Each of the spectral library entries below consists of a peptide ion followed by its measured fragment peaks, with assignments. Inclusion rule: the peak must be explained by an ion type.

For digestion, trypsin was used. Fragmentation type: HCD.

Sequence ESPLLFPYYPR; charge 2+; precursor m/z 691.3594
[120.081 28] = imm F
[136.076 14] = imm Y
[158.093 4] = y1-NH3
[175.119 14] = y1
[183.149 36] = int(PL-CO)
[185.093 3] = int(SP)
[189.088 4] = a2
[199.072 6] = b2-H2O
[199.181 7] = int(LL-CO)
[211.144 43] = int(PL)
[217.082 4] = b2
[227.176 5] = int(LL)
[233.129 4] = int(PY-CO)
[255.145 7] = y2-NH3
[261.123 7] = int(PY)
[272.172 11] = y2
[296.124 25] = b3-H2O
[298.176 6] = int(SPL)
[324.228 17] = int(PLL)
[358.214 2] = int(LFP)
[399.224 5] = a4
[409.209 19] = b4-H2O
[418.210 5] = y3-NH3
[424.188 4] = int(PYY)
[427.219 6] = b4
[435.236 2] = y3
[471.297 4] = int(PLLF)
[522.293 4] = b5-H2O
[598.298 4] = y4
[678.327 4] = y5-NH3
[695.351 100] = y5
[842.420 66] = y6
[955.505 38] = y7
[1068.586 10] = y8
[1165.642 7] = y9
Confidence: 0.99

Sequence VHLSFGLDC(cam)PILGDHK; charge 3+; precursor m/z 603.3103
[110.072 100] = imm H
[120.081 87] = imm F
[129.103 91] = y1-H2O
[130.087 23] = y1-NH3
[133.043 35] = imm C(cam)
[147.113 33] = y1
[237.135 69] = b2
[266.163 27] = y2-H2O
[284.172 61] = y2
[310.115 25] = int(GDH)
[350.219 42] = b3
[456.222 29] = y4
[551.295 17] = y5-H2O
[569.304 59] = y5
[641.340 41] = b6
[754.425 22] = b7
[779.440 62] = y7
[869.453 16] = b8
Confidence: 0.99